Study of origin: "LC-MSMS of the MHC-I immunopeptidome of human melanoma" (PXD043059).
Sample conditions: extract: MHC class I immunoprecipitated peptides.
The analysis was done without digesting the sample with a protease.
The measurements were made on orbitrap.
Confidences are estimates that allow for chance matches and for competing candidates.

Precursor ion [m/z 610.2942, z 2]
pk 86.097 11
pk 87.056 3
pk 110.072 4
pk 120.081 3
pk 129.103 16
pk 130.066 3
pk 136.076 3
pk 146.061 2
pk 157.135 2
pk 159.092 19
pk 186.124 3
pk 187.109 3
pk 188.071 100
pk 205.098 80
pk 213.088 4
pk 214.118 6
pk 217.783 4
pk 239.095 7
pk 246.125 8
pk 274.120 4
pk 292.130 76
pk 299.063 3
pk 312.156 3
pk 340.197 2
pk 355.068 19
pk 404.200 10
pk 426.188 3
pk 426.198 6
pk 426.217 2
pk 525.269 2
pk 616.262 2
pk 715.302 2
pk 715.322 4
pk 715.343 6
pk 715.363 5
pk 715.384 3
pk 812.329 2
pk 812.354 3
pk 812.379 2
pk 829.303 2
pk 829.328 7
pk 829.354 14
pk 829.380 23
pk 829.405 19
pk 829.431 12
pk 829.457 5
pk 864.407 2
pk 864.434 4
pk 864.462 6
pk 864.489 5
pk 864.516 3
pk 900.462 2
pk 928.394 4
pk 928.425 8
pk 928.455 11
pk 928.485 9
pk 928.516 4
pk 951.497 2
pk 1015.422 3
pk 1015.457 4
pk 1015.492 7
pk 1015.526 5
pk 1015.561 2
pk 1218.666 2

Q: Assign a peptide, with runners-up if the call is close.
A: KQM[Oxidation]PDVNVSW
Reliability: 0.99

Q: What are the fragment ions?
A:
m/z 87.056: Imm-N
m/z 159.092: Imm-W
m/z 205.098: y1
m/z 274.120: y2-H2O
m/z 292.130: y2
m/z 312.156: int PDV
m/z 340.197: b3-CH4SO
m/z 404.200: b3
m/z 426.198: int PDVN
m/z 525.269: int PDVNV
m/z 715.343: b6
m/z 812.354: b7-NH3
m/z 829.380: b7
m/z 864.462: b8-CH4SO
m/z 900.462: a8
m/z 928.455: b8
m/z 951.497: b9-CH4SO
m/z 1015.492: b9

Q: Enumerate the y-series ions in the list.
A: y1 and y2.

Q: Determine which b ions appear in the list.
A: b3, b6, b7, b8 and b9.

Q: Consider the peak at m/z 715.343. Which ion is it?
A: The ion b6 accounts for m/z 715.343: the first 6 residues (KQMPDV), charge 1+.